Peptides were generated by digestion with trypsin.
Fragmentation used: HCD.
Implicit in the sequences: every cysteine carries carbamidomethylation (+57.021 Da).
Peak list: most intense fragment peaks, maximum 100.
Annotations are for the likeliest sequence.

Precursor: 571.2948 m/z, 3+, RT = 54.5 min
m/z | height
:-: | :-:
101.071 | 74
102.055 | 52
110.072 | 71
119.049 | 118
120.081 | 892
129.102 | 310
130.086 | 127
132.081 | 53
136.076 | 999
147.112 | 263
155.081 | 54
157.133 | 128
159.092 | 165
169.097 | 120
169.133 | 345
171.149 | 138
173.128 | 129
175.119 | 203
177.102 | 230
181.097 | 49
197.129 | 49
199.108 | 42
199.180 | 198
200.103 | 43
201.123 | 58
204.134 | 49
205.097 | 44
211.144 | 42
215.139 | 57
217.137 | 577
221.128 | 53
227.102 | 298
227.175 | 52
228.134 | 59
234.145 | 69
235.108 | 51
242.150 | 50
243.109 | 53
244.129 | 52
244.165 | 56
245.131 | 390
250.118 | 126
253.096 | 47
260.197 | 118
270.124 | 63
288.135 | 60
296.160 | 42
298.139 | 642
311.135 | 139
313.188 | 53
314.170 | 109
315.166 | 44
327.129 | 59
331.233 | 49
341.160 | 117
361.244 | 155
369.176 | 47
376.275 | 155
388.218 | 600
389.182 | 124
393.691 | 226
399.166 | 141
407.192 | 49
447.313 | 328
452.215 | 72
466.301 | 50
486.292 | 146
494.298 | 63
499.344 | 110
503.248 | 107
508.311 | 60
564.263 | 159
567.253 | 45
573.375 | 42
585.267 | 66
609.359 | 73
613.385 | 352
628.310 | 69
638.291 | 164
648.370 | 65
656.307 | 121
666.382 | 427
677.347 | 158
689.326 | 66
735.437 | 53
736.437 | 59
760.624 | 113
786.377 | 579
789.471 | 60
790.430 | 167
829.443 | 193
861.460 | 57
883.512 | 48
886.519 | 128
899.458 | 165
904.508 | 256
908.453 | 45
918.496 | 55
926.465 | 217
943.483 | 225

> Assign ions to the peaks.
[(147.112, "y1"), (260.197, "y2"), (361.244, "y3"), (508.311, "y4"), (609.359, "y5"), (666.382, "y6"), (829.443, "y7"), (943.483, "y8"), (288.135, "b2"), (585.267, "b5"), (656.307, "b6"), (129.102, "y1-H2O"), (130.086, "y1-NH3"), (648.370, "y6-H2O"), (926.465, "y8-NH3"), (270.124, "b2-H2O"), (341.160, "b3-H2O"), (567.253, "b5-H2O"), (638.291, "b6-H2O"), (628.310, "a6"), (296.160, "internal EAI-H2O"), (298.139, "internal APE"), (314.170, "internal EAI"), (369.176, "internal APEA"), (407.192, "internal GTFT"), (102.055, "Imm-E"), (120.081, "Imm-F"), (136.076, "Imm-Y"), (159.092, "Imm-W")]

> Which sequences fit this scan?
WTAPEAINYGTFTIK
Match confidence: 99%
Lower-ranked matches: none

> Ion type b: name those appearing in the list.
b2, b5 and b6.

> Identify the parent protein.
Tyrosine-protein kinase Lck (LCK, P06239, Homo sapiens), residues 406 to 420; number of other genes with the same peptide: 1.